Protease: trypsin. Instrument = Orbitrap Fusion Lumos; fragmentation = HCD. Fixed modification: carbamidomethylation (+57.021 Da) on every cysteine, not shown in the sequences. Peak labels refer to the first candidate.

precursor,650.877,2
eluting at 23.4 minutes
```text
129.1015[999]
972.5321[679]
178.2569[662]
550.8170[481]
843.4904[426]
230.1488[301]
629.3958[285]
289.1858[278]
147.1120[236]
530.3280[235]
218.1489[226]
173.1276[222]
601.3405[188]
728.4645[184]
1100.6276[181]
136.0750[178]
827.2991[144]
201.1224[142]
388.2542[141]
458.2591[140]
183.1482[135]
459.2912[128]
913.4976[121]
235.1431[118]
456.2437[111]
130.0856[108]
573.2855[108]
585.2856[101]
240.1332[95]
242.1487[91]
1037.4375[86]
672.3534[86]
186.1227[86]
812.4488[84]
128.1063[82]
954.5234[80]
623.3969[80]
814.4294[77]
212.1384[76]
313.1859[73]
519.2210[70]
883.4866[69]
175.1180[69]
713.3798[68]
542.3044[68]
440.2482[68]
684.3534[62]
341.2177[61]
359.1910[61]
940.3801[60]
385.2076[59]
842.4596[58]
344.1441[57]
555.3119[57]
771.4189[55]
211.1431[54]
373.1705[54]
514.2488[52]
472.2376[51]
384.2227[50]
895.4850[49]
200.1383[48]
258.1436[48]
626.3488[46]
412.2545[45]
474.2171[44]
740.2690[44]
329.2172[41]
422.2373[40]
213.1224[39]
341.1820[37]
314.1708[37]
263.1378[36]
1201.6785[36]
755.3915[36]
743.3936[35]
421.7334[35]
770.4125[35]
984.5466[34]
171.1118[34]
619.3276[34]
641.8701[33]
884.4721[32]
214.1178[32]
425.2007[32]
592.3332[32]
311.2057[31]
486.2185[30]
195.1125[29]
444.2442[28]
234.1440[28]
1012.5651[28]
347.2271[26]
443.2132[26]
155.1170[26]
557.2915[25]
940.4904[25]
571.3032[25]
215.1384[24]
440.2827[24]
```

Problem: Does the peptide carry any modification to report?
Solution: No.

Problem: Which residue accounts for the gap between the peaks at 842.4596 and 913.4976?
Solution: Subtraction gives 71.0380, which matches the residue mass of alanine (A) (71.0371).

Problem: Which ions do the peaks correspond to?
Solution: 147.1120 y1, 218.1489 y2, 289.1858 y3, 388.2542 y4, 459.2912 y5, 530.3280 y6, 629.3958 y7, 728.4645 y8, 843.4904 y9, 972.5321 y10, 1100.6276 y11, 550.8170 y11 2+, 1201.6785 y12, 601.3405 y12 2+, 201.1224 b2, 329.2172 b3, 458.2591 b4, 573.2855 b5, 672.3534 b6, 771.4189 b7, 842.4596 b8, 421.7334 b8 2+, 913.4976 b9, 1012.5651 b10, 542.3044 b11 2+, 129.1015 y1-H2O, 130.0856 y1-NH3, 200.1383 y2-H2O, 954.5234 y10-H2O, 592.3332 y12-H2O 2+, 311.2057 b3-H2O, 440.2482 b4-H2O, 895.4850 b9-H2O, 173.1276 a2, 641.8701 prec-H2O 2+, 171.1118 int. VA, 212.1384 int. TK-H2O, 230.1488 int. TK, 240.1332 int. KE-H2O, 242.1487 int. VAA, 258.1436 int. KE, 313.1859 int. AAVA, 314.1708 int. DVV, 341.1820 int. TKE-H2O, 341.2177 int. VVAA, 344.1441 int. EDV, 359.1910 int. TKE, 373.1705 int. KED, 385.2076 int. DVVA, 443.2132 int. EDVV, 472.2376 int. KEDV, 474.2171 int. TKED

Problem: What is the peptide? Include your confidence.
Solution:
* VTKEDVVAAVAAK (99%)

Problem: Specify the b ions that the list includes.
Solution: b2, b3, b4, b5, b6, b7, b8, b9, b10 and b11.

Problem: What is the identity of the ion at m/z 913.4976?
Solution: Ion b9 is the peak at m/z 913.4976: the first 9 residues (VTKEDVVAA), charge 1+.

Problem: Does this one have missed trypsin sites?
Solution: The chain stayed uncut after K3, which makes 1.

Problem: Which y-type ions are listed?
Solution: y1, y2, y3, y4, y5, y6, y7, y8, y9, y10, y11 and y12.